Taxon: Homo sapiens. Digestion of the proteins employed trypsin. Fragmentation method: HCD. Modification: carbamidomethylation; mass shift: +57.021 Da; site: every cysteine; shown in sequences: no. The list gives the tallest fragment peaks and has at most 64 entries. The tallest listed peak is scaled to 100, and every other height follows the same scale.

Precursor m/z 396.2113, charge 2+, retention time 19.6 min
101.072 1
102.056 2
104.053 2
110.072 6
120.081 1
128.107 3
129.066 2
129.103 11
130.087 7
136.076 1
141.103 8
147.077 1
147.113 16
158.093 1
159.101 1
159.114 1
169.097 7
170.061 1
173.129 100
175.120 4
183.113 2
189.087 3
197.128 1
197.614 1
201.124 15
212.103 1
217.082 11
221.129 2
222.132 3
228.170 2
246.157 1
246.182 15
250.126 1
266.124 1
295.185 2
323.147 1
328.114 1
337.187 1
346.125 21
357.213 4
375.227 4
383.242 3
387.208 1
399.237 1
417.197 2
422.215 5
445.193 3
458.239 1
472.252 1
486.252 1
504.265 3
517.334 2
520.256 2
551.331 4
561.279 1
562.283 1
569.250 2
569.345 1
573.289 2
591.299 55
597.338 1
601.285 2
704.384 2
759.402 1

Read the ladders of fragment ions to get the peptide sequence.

Since the precursor at m/z 396.2113 has charge 2+, its neutral mass is 790.408 Da.

The y series goes from the C-terminus, and its starting value is water plus a proton (19.018):
y1 147.113: +128.095 = K
y2 246.182: +99.069 = V
y3 375.227: +129.045 = E
y4 504.265: +129.038 = E
y5 591.299: +87.034 = S
y6 704.384: +113.085 = L/I
Delta (MH+ - last y): 87.03 = S

From the N-terminus, the b series, with one proton (1.007) as its origin:
b2 201.124: +200.117 = a gap that could be L/I + S, or T + V
b4 417.197: +216.073 = a gap that could be D + T, or E + S
Delta mass, final b ion to full peptide (MH+ minus water): 356.21 = an unassigned stretch

The peptide comes out as SLSEEVK, calculated mass 790.407 Da. The masses do not tell L from I, so that choice is not read from the ladders.

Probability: 99%
Annotation: Imm-E at 102.056, y1-18 at 129.103, y1-17 at 130.087, y1 at 147.113, a2 at 173.129, b2-18 at 183.113, int. SE-28 at 189.087, b2 at 201.124, int. SE at 217.082, y2-18 at 228.170, y2 at 246.182, int. SEE-18 at 328.114, int. SEE at 346.125, y3-18 at 357.213, y3 at 375.227, parent-18^2+ at 387.208, b4 at 417.197, int. SEEV at 445.193, y4-18 at 486.252, y4 at 504.265, y5-18 at 573.289, y5 at 591.299, y6 at 704.384